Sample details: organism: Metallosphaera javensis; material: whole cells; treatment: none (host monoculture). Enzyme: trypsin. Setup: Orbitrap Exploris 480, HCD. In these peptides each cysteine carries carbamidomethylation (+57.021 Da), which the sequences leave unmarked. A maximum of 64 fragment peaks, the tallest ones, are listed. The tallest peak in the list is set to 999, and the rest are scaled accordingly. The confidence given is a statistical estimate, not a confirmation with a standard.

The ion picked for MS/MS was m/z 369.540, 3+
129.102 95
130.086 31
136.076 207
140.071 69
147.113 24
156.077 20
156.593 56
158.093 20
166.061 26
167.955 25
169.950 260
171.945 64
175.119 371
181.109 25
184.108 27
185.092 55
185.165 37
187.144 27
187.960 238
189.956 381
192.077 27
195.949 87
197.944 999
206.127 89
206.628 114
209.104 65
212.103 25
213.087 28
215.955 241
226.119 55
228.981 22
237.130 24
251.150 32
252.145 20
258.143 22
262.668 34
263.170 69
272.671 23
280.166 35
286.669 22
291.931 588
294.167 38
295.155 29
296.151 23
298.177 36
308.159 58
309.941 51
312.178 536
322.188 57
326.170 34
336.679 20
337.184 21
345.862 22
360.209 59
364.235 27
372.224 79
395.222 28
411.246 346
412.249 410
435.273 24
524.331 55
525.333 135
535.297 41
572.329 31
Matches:
- AHLLHYPQK (50%)
Interpreted peaks:
* 147.113 = y1
* 372.224 = y3
* 336.679 = y5(2+)
* 345.862 = y8(3+)
* 209.104 = b2
* 322.188 = b3
* 435.273 = b4
* 572.329 = b5
* 286.669 = b5(2+)
* 129.102 = y1-18
* 130.086 = y1-17
* 258.143 = y2-17
* 181.109 = a2
* 136.076 = Imm-Y